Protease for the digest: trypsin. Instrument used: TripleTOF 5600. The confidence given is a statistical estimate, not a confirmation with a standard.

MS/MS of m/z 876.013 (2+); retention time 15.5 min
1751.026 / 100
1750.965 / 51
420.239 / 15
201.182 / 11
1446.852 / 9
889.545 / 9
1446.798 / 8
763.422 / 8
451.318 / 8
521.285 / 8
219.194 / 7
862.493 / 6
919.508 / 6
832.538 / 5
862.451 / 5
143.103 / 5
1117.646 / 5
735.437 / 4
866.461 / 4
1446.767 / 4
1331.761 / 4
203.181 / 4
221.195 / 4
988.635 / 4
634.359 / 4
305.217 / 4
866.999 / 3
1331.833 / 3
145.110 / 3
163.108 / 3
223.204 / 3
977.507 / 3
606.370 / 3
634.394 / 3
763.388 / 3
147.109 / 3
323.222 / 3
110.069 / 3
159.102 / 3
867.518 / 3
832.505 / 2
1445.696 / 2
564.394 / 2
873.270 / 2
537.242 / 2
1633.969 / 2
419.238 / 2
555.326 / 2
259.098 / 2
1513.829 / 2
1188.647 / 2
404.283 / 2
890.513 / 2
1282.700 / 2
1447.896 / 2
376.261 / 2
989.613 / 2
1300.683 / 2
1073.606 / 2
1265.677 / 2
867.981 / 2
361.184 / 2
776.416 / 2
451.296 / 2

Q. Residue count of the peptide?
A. Length: 11 residues.

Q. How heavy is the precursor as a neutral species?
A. Evaluating 2 × (m/z − 1.00728) gives 1750.011 Da.

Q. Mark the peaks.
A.
mz,ion
420.239,b(1)
889.545,y(6)
763.422,b(4)
451.318,y(1)
521.285,b(2)
862.493,b(5)
919.508,b(6)
1117.646,y(8)
1331.761,y(10)
634.359,b(3)
866.999,prec-H2O++
606.370,a(3)
832.505,y(5)
564.394,y(2)
1282.700,b(10)-H2O
1300.683,b(10)

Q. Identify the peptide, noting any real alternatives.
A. [+304.2054]-DTIEVGPGNLK[+304.2054] 0.99

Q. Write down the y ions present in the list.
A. y1, y2, y5, y6, y8 and y10.

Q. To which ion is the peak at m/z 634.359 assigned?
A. m/z 634.359 is labelled b(3), which refers to the first 3 residues (DTI), charge 1+.

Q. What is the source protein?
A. Alpha-mannosidase (Ahy_B08g089041, A0A444XWI3), residues 641 to 651; it is shared, with other genes numbering 1.